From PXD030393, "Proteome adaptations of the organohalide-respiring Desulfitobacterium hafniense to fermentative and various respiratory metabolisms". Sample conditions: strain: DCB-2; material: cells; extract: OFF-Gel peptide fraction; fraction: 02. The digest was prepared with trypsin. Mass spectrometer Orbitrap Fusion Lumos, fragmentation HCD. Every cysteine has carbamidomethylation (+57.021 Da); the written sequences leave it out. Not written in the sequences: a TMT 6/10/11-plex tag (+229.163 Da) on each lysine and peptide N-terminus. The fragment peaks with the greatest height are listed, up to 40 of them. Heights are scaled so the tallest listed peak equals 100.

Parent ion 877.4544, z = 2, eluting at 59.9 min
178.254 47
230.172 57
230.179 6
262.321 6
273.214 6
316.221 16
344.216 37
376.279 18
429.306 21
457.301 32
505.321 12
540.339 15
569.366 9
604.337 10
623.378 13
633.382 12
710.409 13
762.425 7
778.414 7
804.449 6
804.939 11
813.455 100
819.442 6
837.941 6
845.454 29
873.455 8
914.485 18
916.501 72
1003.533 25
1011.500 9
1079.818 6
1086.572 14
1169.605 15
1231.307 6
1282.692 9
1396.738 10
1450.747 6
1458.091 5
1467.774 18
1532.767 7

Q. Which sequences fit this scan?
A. NLM[+15.9949]M[+15.9949]SPGEQEK 0.99

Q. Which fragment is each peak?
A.
  376.28 y1
  505.32 y2
  633.38 y3
  762.43 y4
  819.44 y5
  916.50 y6
  1003.53 y7
  344.22 b1
  457.30 b2
  604.34 b3
  1086.57 y8-CH4SO
  540.34 b3-CH4SO
  316.22 a1
  429.31 a2
  845.45 precursor-CH4SO++
  230.17 whole tag

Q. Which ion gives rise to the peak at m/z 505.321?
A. The ion y2 accounts for m/z 505.321: the last 2 residues (EK), charge 1+.

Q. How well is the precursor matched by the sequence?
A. A theoretical m/z of 877.4469 puts the error at +8.6 ppm.